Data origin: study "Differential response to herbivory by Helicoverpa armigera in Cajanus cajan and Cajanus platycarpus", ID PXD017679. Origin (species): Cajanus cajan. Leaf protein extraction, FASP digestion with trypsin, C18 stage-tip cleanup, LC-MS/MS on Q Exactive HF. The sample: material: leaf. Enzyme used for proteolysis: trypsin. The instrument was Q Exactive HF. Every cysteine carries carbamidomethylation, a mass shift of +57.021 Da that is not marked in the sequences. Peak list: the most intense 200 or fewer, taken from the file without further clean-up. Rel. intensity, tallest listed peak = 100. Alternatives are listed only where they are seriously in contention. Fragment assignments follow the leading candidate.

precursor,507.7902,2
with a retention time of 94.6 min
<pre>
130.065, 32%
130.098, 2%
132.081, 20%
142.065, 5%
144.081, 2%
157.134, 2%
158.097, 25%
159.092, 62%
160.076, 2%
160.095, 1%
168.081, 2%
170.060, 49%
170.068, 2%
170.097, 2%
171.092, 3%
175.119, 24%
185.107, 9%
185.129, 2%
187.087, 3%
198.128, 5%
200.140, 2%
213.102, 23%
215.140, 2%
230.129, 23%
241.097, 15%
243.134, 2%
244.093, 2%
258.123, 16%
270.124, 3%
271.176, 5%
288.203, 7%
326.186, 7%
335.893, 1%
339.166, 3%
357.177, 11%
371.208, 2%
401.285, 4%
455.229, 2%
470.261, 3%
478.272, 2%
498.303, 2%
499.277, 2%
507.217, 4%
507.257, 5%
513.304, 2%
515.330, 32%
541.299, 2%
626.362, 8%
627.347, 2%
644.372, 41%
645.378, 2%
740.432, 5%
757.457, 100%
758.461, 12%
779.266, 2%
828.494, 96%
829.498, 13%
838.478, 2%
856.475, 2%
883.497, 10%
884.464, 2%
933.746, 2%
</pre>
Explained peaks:
157.13  internal AL-CO
159.09  immonium W
160.10  immonium W+i
175.12  y1
185.13  internal AL
215.14  internal LE-CO
230.13  a2
243.13  internal LE
244.09  internal EN
258.12  b2
271.18  y2-NH3
288.20  y2
339.17  internal LEN-H2O
357.18  internal LEN
371.21  b3
401.29  y3
470.26  internal LENL
498.30  y4-NH3
499.28  p-NH3^2
515.33  y4
626.36  y5-H2O
627.35  y5-NH3
644.37  y5
645.38  y5+i
740.43  y6-NH3
757.46  y6
758.46  y6+i
828.49  y7
829.50  y7+i
Call: WALENLLR
P(correct): 99%
Also possible: none
Calculated monoisotopic mass: 1013.5658 Da; Precursor error: +0.0 ppm; Share of listed intensity explained: 66%; Bond coverage: 7 of 7; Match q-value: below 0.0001; Source protein: Universal stress protein A-like protein (KK1_041709, A0A151R3P1); Protein positions: 23-30; Species: Cajanus cajan; Observed mass: 1013.566 Da; Residues whose order the peaks leave open: none